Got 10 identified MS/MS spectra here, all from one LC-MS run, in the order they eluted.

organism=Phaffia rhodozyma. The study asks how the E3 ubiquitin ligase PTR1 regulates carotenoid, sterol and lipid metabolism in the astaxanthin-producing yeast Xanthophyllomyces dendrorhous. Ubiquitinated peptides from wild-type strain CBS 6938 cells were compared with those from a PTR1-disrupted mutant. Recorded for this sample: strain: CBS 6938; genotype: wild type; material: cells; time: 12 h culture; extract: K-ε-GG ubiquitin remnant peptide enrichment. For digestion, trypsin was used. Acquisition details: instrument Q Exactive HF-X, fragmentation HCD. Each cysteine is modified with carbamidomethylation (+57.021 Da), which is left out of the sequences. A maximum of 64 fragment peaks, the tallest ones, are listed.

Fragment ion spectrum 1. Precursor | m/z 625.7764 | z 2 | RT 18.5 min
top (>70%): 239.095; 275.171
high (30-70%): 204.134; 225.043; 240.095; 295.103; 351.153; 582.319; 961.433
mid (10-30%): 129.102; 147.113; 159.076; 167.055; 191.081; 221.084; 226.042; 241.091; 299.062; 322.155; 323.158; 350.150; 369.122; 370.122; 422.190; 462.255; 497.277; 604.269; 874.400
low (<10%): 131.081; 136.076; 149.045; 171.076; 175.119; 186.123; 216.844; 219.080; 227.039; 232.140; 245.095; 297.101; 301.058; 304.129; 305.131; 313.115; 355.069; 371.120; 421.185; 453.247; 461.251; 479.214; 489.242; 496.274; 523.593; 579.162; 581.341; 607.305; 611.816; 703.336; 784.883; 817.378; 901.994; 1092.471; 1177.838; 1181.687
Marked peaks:
a(2)	131.081
b(2)	159.076
y(1)	175.119
y(2)	232.140
y(4)	489.242
y(5)	604.269
y(6)	703.336
y(7)	817.378
y(8)	874.400
y(9)	961.433
y(10)	1092.471
Rank 1: SAMSGNVDQEGR (probable, 90%)
Precursor mass error: +2.0 ppm; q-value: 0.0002; Precursor neutral mass: 1249.538 Da; Residues whose order the peaks leave open: S1-A2, Q9-E10

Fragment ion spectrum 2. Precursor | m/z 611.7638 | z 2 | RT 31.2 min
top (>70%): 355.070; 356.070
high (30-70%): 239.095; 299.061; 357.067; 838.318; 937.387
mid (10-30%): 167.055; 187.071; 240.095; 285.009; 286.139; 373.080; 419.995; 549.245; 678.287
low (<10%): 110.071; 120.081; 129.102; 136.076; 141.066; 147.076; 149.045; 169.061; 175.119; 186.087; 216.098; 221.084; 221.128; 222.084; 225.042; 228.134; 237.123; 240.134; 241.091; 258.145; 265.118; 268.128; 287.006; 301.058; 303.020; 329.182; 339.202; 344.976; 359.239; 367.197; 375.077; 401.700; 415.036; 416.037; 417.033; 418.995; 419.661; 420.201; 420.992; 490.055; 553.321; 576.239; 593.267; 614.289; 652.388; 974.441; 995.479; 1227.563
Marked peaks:
b(2)-H2O	169.061
y(1)	175.119
b(2)	187.071
a(3)	258.145
b(3)-H2O	268.128
b(3)	286.139
b(4)-H2O	367.197
y(6)++	419.661
y(3)	420.201
y(4)	549.245
y(5)	678.287
y(6)	838.318
y(7)	937.387
Rank 1: EGVVCEENMR (secure, 99%)
Precursor mass error: +1.0 ppm; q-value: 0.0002; Precursor neutral mass: 1221.513 Da; Residues whose order the peaks leave open: E1-G2, N8-M9

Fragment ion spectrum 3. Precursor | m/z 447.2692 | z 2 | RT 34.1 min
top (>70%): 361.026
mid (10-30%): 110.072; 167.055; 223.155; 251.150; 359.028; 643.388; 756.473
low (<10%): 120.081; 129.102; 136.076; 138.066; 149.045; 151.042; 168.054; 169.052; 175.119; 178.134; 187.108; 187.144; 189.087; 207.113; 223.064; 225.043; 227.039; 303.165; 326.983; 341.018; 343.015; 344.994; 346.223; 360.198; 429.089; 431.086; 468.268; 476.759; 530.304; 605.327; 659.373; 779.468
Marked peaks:
Imm-H	110.072
y(1)	175.119
a(2)	223.155
b(2)	251.150
b(3)-H2O	346.223
y(3)	360.198
y(5)	530.304
y(6)	643.388
y(7)	756.473
Rank 1: HLLGLGQR (secure, 99%)
Precursor mass error: -0.5 ppm; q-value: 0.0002; Precursor neutral mass: 892.524 Da; Residues whose order the peaks leave open: G4-L5, G6-Q7

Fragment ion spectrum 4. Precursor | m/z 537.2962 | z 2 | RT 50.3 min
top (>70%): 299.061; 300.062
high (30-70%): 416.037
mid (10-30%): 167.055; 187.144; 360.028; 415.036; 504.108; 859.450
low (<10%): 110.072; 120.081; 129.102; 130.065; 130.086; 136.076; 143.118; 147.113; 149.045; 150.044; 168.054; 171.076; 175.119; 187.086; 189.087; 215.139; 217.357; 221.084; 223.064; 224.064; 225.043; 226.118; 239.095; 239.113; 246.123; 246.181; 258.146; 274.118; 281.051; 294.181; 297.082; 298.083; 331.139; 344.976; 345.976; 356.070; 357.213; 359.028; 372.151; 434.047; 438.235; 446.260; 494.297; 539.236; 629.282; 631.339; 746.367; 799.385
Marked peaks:
y(1)-H2O	129.102
y(1)-NH3	130.086
y(1)	147.113
a(2)	187.144
b(2)	215.139
y(2)	246.181
y(3)-H2O	357.213
y(4)	446.260
y(6)	631.339
y(7)	746.367
y(8)	859.450
Rank 1: TLLDNAAEVK (probable, 90%)
Precursor mass error: +1.3 ppm; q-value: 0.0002; Precursor neutral mass: 1072.578 Da; Residues whose order the peaks leave open: T1-L2, N5-A6, A7-E8

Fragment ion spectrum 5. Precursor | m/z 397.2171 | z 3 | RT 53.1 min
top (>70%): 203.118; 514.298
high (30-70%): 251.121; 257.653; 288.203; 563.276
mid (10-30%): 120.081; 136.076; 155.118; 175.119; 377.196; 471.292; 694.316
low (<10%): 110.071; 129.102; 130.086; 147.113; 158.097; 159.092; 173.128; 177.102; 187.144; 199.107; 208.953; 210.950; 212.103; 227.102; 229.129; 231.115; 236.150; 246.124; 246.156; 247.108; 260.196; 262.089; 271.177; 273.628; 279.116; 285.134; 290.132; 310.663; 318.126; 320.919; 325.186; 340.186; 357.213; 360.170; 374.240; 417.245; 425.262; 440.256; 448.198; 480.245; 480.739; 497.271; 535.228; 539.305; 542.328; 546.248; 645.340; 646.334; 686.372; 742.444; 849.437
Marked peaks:
Imm-H	110.071
Imm-F	120.081
y(1)-H2O	129.102
y(1)-NH3	130.086
Imm-Y	136.076
y(1)	147.113
y(4)++	236.150
y(2)	260.196
y(3)-NH3	357.213
y(3)	374.240
y(8)++	440.256
b(3)	448.198
y(4)	471.292
b(4)	535.228
y(5)	542.328
y(7)	742.444
Rank 1: YFHSLAPNLK (probable, 90%)
Precursor mass error: +0.3 ppm; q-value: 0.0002; Precursor neutral mass: 1188.629 Da; Residues whose order the peaks leave open: Y1-F2

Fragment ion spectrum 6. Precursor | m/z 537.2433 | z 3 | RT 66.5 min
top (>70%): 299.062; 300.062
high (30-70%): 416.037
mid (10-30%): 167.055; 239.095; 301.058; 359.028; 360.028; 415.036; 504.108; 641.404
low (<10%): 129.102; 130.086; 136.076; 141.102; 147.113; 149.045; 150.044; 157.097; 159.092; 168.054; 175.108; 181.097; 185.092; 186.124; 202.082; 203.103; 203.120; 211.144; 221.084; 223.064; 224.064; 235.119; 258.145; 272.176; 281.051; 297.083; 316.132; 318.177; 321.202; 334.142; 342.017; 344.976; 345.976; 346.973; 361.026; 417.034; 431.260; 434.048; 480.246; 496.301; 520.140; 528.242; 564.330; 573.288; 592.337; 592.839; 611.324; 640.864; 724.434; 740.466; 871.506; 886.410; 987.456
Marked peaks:
y(1)-H2O	129.102
y(1)-NH3	130.086
Imm-Y	136.076
y(1)	147.113
Imm-W	159.092
y(2)-H2O	258.145
a(2)	272.176
y(4)	528.242
y(8)	886.410
y(9)	987.456
Rank 1: IWYCTGGLMHDEK (probable, 90%)
Precursor mass error: +1.0 ppm; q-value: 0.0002; Precursor neutral mass: 1608.708 Da; Residues whose order the peaks leave open: I1-C4, G6-M9, H10-E12

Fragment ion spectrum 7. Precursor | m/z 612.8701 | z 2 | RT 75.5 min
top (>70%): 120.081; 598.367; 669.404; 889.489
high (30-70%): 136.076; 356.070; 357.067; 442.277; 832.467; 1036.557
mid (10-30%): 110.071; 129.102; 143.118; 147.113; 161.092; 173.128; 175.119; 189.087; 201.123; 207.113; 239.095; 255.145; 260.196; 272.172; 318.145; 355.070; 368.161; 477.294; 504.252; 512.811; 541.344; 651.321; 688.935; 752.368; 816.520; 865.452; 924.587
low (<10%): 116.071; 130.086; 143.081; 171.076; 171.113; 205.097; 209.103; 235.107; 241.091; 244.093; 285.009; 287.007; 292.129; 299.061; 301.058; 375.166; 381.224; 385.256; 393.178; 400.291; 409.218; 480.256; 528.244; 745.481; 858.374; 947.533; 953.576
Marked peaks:
Imm-H	110.071
y(1)-H2O	129.102
y(1)-NH3	130.086
y(1)	147.113
a(2)	173.128
b(2)	201.123
y(2)	260.196
a(4)	381.224
b(4)	409.218
y(9)++	477.294
b(5)	480.256
y(10)++	512.811
y(7)	745.481
y(8)	816.520
b(10)-H2O	947.533
y(9)	953.576
Rank 1: SIAHAIVSSVLK (probable, 90%)
Precursor mass error: +1.5 ppm; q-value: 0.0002; Precursor neutral mass: 1223.726 Da; Residues whose order the peaks leave open: S1-I2, I6-V10

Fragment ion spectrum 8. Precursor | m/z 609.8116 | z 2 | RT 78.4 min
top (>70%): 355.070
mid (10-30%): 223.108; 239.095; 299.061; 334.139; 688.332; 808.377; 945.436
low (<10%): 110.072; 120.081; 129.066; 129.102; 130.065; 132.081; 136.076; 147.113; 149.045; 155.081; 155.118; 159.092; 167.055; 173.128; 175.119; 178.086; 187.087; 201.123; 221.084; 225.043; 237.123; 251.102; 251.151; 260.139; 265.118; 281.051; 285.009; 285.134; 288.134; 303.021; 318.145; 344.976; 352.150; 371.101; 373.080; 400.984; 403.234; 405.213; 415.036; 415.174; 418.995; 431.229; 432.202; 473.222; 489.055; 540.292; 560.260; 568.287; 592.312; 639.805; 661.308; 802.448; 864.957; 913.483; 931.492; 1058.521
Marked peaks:
y(1)-H2O	129.102
y(1)	147.113
Imm-W	159.092
a(2)	260.139
b(2)	288.134
y(5)	592.312
y(7)	802.448
y(8)-H2O	913.483
y(8)	931.492
Rank 1: TWEPLCVSVK (probable, 90%)
Precursor mass error: -2.3 ppm; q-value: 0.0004; Precursor neutral mass: 1217.609 Da; Residues whose order the peaks leave open: T1-W2, P4-L5, C6-V9
Probably mixed in: SYTVPGYLHFTQPCR, 3+, precursor 609.30. Ions: y(1) 175.119, b(2) 251.102, b(3) 352.150, y(3) 432.202, y(4) 560.260, y(5) 661.308, y(6) 808.377, y(7) 945.436, y(8) 1058.521

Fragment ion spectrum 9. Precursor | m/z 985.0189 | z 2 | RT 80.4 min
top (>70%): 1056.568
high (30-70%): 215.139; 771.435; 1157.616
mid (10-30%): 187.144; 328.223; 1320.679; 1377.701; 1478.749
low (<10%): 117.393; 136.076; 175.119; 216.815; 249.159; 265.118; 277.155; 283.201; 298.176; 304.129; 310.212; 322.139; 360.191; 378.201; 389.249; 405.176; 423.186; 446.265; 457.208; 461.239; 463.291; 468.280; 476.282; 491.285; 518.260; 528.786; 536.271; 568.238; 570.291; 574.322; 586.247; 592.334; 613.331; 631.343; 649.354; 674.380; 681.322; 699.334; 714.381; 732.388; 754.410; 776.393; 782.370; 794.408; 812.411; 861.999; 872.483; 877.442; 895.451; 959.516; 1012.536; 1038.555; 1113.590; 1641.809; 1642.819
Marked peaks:
Imm-Y	136.076
y(1)	175.119
a(2)	187.144
b(2)	215.139
int(LY-CO)	249.159
int(YT)	265.118
int(LY)	277.155
int(YTG-H2O)	304.129
b(3)-H2O	310.212
int(YTG)	322.139
b(3)	328.223
int(LYT-H2O)	360.191
int(LYT)	378.201
y(3)	389.249
int(TGYT)	423.186
a(4)	463.291
y(4)	476.282
b(4)	491.285
y(10)++	528.786
b(5)-H2O	574.322
b(5)	592.334
b(6)-H2O	631.343
b(6)	649.354
y(6)	674.380
y(7)-NH3	754.410
y(7)	771.435
b(7)-H2O	794.408
b(7)	812.411
y(8)	872.483
b(8)-H2O	895.451
y(9)	959.516
y(10)-H2O	1038.555
y(10)	1056.568
y(11)	1157.616
y(12)	1320.679
y(13)	1377.701
y(14)	1478.749
y(15)	1641.809
y(15) M+1	1642.819
Rank 1: TLLYTGYTPSTPPTSTIR (secure, 99%)
Precursor mass error: +1.4 ppm; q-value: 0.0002; Precursor neutral mass: 1968.023 Da; Residues whose order the peaks leave open: T1-L2, P13-T14, T16-I17

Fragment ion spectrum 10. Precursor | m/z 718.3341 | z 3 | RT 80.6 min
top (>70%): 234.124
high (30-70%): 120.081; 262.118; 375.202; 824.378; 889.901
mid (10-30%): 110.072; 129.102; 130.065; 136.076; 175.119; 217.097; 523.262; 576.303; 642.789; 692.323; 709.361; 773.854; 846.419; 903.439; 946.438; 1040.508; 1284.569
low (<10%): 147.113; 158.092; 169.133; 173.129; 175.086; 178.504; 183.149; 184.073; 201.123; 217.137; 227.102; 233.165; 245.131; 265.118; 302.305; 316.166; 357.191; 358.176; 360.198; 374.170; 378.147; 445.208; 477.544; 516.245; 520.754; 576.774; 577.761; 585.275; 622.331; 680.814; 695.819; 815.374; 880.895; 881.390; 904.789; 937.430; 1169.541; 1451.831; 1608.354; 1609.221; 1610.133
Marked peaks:
Imm-H	110.072
Imm-F	120.081
Imm-Y	136.076
y(1)-NH3	158.092
y(1)	175.119
int(LM-CO)	217.137
a(2)	234.124
int(LM)	245.131
b(2)	262.118
int(TY)	265.118
b(3)-H2O	357.191
b(3)-NH3	358.176
y(3)	360.198
b(3)	375.202
y(9)++	520.754
y(4)	523.262
y(10)++	585.275
y(5)	622.331
y(11)++	642.789
y(12)++	692.323
y(6)	709.361
y(13)++	773.854
y(14)-H2O++	815.374
y(14)++	824.378
y(7)	846.419
y(15)-H2O++	880.895
y(15)-NH3++	881.390
y(15)++	889.901
y(8)	903.439
y(16)-H2O++	937.430
y(16)++	946.438
y(9)	1040.508
y(10)	1169.541
y(11)	1284.569
Rank 1: NFLMTYVDEHGHSVYGQR (secure, 99%)
Precursor mass error: +0.4 ppm; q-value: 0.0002; Precursor neutral mass: 2151.980 Da; Residues whose order the peaks leave open: N1-F2, G16-Q17